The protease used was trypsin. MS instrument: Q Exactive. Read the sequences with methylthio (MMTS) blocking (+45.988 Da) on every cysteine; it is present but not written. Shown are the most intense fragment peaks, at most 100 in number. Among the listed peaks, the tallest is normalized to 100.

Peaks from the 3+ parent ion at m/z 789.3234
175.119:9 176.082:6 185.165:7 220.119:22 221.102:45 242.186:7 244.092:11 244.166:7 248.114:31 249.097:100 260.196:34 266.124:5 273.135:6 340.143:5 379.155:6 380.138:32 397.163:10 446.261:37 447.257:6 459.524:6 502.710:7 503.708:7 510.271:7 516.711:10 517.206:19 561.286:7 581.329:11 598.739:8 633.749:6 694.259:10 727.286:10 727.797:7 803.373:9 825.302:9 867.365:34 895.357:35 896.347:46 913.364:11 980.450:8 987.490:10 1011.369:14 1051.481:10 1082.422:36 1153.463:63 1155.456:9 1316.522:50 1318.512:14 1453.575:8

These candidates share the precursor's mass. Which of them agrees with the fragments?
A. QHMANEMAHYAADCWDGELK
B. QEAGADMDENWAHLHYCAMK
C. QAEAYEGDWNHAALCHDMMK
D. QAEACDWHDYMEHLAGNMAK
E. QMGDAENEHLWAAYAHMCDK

A fits best. b and y ions that find a matching peak: 12 for A, 1 for B, 1 for C, 0 for D and 0 for E.

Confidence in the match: high
Interpreted peaks: 242.186 [y2-H2O+], 244.092 [int. NE], 248.114 [b2-H2O+], 249.097 [b2-NH3+], 260.196 [y2+], 266.124 [b2+], 340.143 [int. HMA], 379.155 [b3-H2O+], 380.138 [b3-NH3+], 397.163 [b3+], 446.261 [y4+], 516.711 [b9-H2O++], 517.206 [b9-NH3++], 561.286 [y5+], 598.739 [b10-NH3++], 633.749 [b11-H2O++], 694.259 [b6-NH3+], 727.286 [y12++], 825.302 [b7-NH3+], 895.357 [b8-H2O+], 896.347 [y7+], 913.364 [b8+], 1082.422 [y9+], 1153.463 [y10+], 1316.522 [y11+], 1453.575 [y12+]